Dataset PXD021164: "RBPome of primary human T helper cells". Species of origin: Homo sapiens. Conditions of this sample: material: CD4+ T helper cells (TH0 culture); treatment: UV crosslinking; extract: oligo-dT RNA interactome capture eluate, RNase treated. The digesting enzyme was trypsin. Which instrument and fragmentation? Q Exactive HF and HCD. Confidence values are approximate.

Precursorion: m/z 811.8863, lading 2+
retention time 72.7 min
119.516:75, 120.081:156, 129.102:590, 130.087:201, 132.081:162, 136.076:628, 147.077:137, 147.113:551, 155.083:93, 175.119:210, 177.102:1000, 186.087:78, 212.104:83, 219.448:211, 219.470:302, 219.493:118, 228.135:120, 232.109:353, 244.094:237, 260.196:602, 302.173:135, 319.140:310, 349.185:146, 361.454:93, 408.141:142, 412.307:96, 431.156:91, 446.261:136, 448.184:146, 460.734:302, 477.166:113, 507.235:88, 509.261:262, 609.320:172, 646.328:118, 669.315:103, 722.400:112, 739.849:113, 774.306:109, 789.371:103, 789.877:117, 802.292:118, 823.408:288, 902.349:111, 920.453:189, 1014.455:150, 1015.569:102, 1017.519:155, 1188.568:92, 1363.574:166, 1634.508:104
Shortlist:
  [Carbamidomethyl]-FNEC[Carbamidomethyl]GHVLYADIK, 70%
  anything else, 30%
Neutral mass: 1621.758 Da
Peaks accounted for:
119.516:75 = n/a, 120.081:156 = imm. F, 129.102:590 = y1-H2O, 130.087:201 = y1-NH3, 132.081:162 = n/a, 136.076:628 = imm. Y, 147.077:137 = n/a, 147.113:551 = y1, 155.083:93 = n/a, 175.119:210 = n/a, 177.102:1000 = a1, 186.087:78 = n/a, 212.104:83 = n/a, 219.448:211 = n/a, 219.470:302 = n/a, 219.493:118 = n/a, 228.135:120 = n/a, 232.109:353 = n/a, 244.094:237 = int NE, 260.196:602 = y2, 302.173:135 = n/a, 319.140:310 = b2, 349.185:146 = n/a, 361.454:93 = n/a, 408.141:142 = n/a, 412.307:96 = n/a, 431.156:91 = b3-NH3, 446.261:136 = y4, 448.184:146 = b3, 460.734:302 = n/a, 477.166:113 = n/a, 507.235:88 = n/a, 509.261:262 = n/a, 609.320:172 = y5, 646.328:118 = n/a, 669.315:103 = n/a, 722.400:112 = y6, 739.849:113 = n/a, 774.306:109 = n/a, 789.371:103 = n/a, 789.877:117 = n/a, 802.292:118 = b6, 823.408:288 = n/a, 902.349:111 = n/a, 920.453:189 = n/a, 1014.455:150 = b8, 1015.569:102 = y9, 1017.519:155 = n/a, 1188.568:92 = n/a, 1363.574:166 = b11, 1634.508:104 = n/a